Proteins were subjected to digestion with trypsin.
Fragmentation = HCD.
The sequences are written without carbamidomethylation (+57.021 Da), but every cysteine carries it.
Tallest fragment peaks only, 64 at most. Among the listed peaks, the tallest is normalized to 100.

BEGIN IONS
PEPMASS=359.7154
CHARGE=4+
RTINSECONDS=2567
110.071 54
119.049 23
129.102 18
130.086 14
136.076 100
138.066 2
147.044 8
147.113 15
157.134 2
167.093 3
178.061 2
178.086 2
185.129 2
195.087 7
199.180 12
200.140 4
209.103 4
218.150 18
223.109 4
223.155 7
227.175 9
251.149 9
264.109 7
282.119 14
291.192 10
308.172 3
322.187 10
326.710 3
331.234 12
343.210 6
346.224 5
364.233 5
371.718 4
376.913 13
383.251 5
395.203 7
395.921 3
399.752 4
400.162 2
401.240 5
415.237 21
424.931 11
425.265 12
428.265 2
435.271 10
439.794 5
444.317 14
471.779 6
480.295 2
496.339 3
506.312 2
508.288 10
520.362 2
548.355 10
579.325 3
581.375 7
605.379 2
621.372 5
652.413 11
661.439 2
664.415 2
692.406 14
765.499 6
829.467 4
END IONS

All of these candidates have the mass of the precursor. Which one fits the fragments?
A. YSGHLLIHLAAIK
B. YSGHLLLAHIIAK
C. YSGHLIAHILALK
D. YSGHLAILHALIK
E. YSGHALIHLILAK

Candidate B.

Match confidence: secure, 99%
Fragment ions:
- H immonium, 110.071
- y1-H2O, 129.102
- y1-NH3, 130.086
- Y immonium, 136.076
- y1, 147.113
- int. LA-CO, 157.134
- int. GH-CO, 167.093
- int. LA, 185.129
- int. GH, 195.087
- int. LL-CO, 199.180
- y2-H2O, 200.140
- int. AH, 209.103
- y2, 218.150
- a2, 223.109
- int. HL-CO, 223.155
- int. LL, 227.175
- int. HL, 251.149
- int. SGH-H2O, 264.109
- int. SGH, 282.119
- y5^2, 291.192
- int. GHL, 308.172
- int. LAH, 322.187
- y6^2, 326.710
- y3, 331.234
- int. HLL, 364.233
- y10^3, 376.913
- y7^2, 383.251
- int. SGHL, 395.203
- y11^3, 395.921
- y12^3, 424.931
- y12^3 iso1, 425.265
- int. LLAH, 435.271
- y8^2, 439.794
- y4, 444.317
- y9^2, 496.339
- y5, 581.375
- y6, 652.413
- y7, 765.499